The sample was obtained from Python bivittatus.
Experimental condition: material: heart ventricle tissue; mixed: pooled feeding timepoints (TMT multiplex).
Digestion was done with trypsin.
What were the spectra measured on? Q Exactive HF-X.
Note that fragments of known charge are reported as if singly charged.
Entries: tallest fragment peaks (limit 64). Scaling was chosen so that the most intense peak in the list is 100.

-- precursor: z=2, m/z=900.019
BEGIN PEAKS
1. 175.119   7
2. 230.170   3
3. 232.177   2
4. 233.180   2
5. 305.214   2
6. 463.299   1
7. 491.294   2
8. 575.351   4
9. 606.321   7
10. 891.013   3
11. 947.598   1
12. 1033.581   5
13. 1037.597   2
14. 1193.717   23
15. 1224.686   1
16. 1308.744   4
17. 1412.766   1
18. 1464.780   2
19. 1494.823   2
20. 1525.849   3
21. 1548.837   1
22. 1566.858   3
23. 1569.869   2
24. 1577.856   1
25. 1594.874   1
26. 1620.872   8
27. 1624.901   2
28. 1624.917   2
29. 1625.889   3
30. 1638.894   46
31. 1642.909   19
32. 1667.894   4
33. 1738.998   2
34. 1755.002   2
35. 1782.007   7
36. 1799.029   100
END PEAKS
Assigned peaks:
175.12 → y_1 +R
575.35 → y_5
1193.72 → y_8 +GK(+304.21)E
1308.74 → y_9 +D
491.29 → b_1 +(+304.21)-W
606.32 → b_2 +D
1224.69 → b_5 +GK(+304.21)E
1412.77 → b_7 +TS
1525.85 → b_8 +L
1624.92 → b_9 +V
463.30 → a_1
891.01 → p-H2O++
1799.03 → p
305.21 → intact tag
Match: (+304.21)-WDGK(+304.21)ETSLVR
Match confidence: 99%
PTMs: a TMTpro tag on the N-terminus and a TMTpro tag on K4
Elemental formula: C68[13C]14H133N17[15N]4O23
Calculated monoisotopic mass: 1798.0234 Da
Backbone bonds with an ion: 6 of 9
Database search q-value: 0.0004
Protein match: Fatty acid-binding protein, heart (LOC103048837, A0A9F5MPM9)
Protein positions: 98-107
Species: Python bivittatus